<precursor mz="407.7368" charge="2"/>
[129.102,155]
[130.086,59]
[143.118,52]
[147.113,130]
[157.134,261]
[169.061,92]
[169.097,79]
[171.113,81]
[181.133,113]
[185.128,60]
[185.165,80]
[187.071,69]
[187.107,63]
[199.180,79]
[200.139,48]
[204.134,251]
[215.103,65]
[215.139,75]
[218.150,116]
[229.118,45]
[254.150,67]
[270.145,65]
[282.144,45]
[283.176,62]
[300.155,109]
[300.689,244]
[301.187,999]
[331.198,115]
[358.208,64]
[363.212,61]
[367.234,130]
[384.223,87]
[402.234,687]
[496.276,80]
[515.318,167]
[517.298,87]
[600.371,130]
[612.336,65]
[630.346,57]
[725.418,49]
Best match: EGLITPGK (confident, 99%)
Explained intensity: 61% | Bond coverage: 6 of 7 | Observed mass: 813.459 Da
Peak identities: y(3) at 301.187, y(4) at 402.234, y(2) at 204.134, y(5) at 515.318, y(1)-18 at 129.102, y(1) at 147.113, b(3) at 300.155, b(2)-18 at 169.061, y(4)-18 at 384.223, internal GL at 171.113, b(5)-18 at 496.276, internal IT at 215.139, b(2) at 187.071, y(2)-17 at 187.107, y(3)-18 at 283.176, y(1)-17 at 130.086, internal GL-28 at 143.118, b(3)-18 at 282.144

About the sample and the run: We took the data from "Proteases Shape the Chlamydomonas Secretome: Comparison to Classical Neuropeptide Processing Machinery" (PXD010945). The sample was sourced from Chlamydomonas reinhardtii. Conditions of this sample: material: soluble secretome of mating gametes; extract: SDS-PAGE gel slice, tryptic digest. Digestion: trypsin. Measured on Orbitrap Fusion.